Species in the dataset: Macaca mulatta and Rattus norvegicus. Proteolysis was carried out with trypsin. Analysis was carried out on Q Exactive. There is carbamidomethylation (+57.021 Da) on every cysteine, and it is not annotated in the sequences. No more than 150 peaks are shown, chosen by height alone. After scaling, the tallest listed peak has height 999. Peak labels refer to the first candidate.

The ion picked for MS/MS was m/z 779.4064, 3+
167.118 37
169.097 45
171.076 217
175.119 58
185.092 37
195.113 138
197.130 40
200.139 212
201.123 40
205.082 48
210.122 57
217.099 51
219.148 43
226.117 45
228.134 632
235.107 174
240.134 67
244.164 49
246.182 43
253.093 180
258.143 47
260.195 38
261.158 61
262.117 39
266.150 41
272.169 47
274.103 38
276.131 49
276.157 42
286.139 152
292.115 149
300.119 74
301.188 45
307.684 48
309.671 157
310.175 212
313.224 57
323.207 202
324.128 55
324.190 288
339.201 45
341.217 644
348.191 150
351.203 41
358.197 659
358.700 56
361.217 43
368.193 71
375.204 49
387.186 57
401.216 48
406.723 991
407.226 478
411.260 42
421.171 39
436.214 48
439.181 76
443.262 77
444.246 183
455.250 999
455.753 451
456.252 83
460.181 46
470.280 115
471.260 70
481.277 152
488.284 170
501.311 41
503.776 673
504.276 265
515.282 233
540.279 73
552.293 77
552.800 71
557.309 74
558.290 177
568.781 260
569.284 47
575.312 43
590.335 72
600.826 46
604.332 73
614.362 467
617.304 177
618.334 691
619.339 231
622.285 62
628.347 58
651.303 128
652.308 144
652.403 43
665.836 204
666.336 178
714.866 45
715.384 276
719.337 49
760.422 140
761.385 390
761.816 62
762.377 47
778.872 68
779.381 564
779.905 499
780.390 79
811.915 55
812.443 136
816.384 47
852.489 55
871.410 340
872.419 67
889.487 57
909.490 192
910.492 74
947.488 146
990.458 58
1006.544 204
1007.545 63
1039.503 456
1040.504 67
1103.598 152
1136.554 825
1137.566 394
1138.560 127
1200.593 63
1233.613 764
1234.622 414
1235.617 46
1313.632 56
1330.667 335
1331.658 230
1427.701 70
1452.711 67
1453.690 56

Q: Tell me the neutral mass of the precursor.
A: 2335.197 Da = 3 × (m/z − 1.00728).

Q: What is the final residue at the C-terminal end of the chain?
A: Lysine, written K.

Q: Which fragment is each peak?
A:
167.118: internal PP-CO
169.097: internal PA
185.092: internal PS
195.113: internal PP
226.117: internal QP
240.134: internal APA
258.143: y5 2+
266.150: internal PPA
276.131: internal FQ
276.157: y2
309.671: b5 2+
358.197: b6 2+
358.700: b6 2+ iso1
375.204: internal VFQ
406.723: b7 2+
407.226: b7 2+ iso1
436.214: y9 2+
444.246: y4
455.250: b8 2+
455.753: b8 2+ iso1
456.252: b8 2+ iso2
503.776: b9 2+
504.276: b9 2+ iso1
515.282: y5
552.293: b10 2+
557.309: internal PPPPPA
568.781: y12 2+
569.284: y12 2+ iso1
590.335: a5
600.826: b11 2+
617.304: y13 2+
618.334: b5
619.339: b5 iso1
665.836: y14 2+
666.336: y14 2+ iso1
715.384: b6
812.443: b7
871.410: y9
872.419: y9 iso1
909.490: b8
910.492: b8 iso1
1006.544: b9
1007.545: b9 iso1
1039.503: y11
1040.504: y11 iso1
1103.598: b10
1136.554: y12
1137.566: y12 iso1
1138.560: y12 iso2
1233.613: y13
1234.622: y13 iso1
1235.617: y13 iso2
1313.632: y14-NH3
1330.667: y14
1427.701: y15

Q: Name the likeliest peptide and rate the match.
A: SRVFQPPPPPPPPAPSGDAPAEK
Match probability: 99%

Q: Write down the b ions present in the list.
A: b5, b6, b7, b8, b9, b10 and b11.

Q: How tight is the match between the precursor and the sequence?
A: Error in ppm: +0.6 (calculated m/z 779.4060).

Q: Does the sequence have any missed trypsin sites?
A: The enzyme failed to cut after R2, giving a count of 1.

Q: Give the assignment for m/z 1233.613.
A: It is y13 at m/z 1233.613: the last 13 residues (PPPAPSGDAPAEK), charge 1+.